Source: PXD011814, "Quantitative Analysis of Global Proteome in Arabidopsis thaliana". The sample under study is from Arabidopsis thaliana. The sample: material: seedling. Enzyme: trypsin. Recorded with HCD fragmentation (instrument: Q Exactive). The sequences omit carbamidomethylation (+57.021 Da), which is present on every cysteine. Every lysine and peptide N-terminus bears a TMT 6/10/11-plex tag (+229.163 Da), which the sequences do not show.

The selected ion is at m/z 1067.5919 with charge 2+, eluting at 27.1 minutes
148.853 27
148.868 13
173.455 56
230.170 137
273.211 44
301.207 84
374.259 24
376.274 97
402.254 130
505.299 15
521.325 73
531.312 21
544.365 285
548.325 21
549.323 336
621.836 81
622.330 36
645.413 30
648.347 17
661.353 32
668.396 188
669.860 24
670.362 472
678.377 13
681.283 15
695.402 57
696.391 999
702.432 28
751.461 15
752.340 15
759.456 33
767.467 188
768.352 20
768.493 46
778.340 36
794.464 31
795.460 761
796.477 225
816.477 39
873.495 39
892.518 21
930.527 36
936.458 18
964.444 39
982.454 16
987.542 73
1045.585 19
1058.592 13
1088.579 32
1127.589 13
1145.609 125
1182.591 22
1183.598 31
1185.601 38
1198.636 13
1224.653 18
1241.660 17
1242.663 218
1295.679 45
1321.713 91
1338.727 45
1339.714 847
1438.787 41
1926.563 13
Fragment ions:
230.170 intact tag
273.211 a1
301.207 b1
374.259 a2
376.274 y1
402.254 b2
521.325 a3
531.312 b3-H2O
544.365 y3
549.323 b3
621.836 y13++
645.413 y4
661.353 y14-H2O++
668.396 a4
670.362 y14++
678.377 b4-H2O
696.391 b4
702.432 y5
759.456 y6
767.467 a5
795.460 b5
816.477 y7
873.495 y8
892.518 b6
930.527 y9
987.542 y10
1058.592 precursor-H2O++
1145.609 y12
1224.653 y13-H2O
1242.663 y13
1321.713 y14-H2O
1339.714 y14
1438.787 y15
Suggested sequence: ATFFVPPGTGGGGGGTPAK
Reliability: confident
Mods: only the fixed ones; Error: +3.2 ppm; Explained intensity: 85%; Cleavages seen: 16 of 18; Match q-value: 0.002; Termini: one end was not made by the enzyme; Residues whose order the peaks leave open: G8-T9, P17-A18